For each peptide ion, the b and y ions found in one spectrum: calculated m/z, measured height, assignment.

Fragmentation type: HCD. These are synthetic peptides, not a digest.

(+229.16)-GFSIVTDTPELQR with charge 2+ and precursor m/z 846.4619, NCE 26
175.119   0.140 y1 | 287.192   0.060 b1 | 303.178   0.020 y2 | 416.262   0.150 y3 | 434.260   0.110 b2 | 521.292   0.100 b3 | 634.376   0.170 b4 | 642.357   0.100 y5 |
733.445   0.170 b5 | 743.405   1.000 y6 | 834.492   0.060 b6 | 858.432   0.050 y7 | 949.519   0.910 b7 | 959.479   0.130 y8 | 1050.567   0.150 b8 | 1058.548   0.140 y9 |
1171.632   0.050 y10 | 1258.664   0.080 y11 | 1276.662   0.110 b10 | 1389.746   0.040 b11 | 1405.732   0.030 y12 | 1517.805   0.050 b12

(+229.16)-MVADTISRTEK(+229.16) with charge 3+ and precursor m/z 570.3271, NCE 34
303.687   0.020 y3²⁺ | 361.211   0.100 b1 | 376.276   0.130 y1 | 381.737   0.020 y4²⁺ | 425.253   0.020 y5²⁺ | 460.279   0.060 b2 | 505.318   0.090 y2 | 531.316   0.070 b3 |
532.319   1.000 y7²⁺ | 552.308   0.060 b8²⁺ | 589.833   0.020 y8²⁺ | 606.366   0.160 y3 | 625.351   0.050 y9²⁺ | 646.343   0.490 b4 | 667.353   0.030 b10²⁺ | 674.885   0.070 y10²⁺ |
747.391   0.140 b5 | 860.475   0.030 b6

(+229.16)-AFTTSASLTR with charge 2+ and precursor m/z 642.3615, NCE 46
175.119   1.000 y1 | 276.167   0.140 y2 | 301.207   0.680 b1 | 389.251   0.070 y3 | 448.276   0.450 b2 | 476.283   0.080 y4 | 547.320   0.080 y5 | 549.323   0.340 b3 |
634.352   0.090 y6 | 650.371   0.280 b4 | 735.400   0.080 y7 | 737.403   0.380 b5 | 808.440   0.190 b6 | 836.447   0.070 y8 | 895.472   0.130 b7 | 983.516   0.060 y9

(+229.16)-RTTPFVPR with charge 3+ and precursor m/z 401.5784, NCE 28
175.119   0.480 y1 | 193.639   0.160 b1²⁺ | 244.163   0.150 b2²⁺ | 272.172   0.600 y2 | 294.687   0.440 b3²⁺ | 308.184   0.700 y5²⁺ | 371.240   0.340 y3 | 416.748   0.430 b5²⁺ |
466.282   1.000 b6²⁺ | 514.808   0.130 b7²⁺ | 518.309   0.510 y4 | 615.361   0.830 y5 | 716.409   0.140 y6 | 832.488   0.100 b5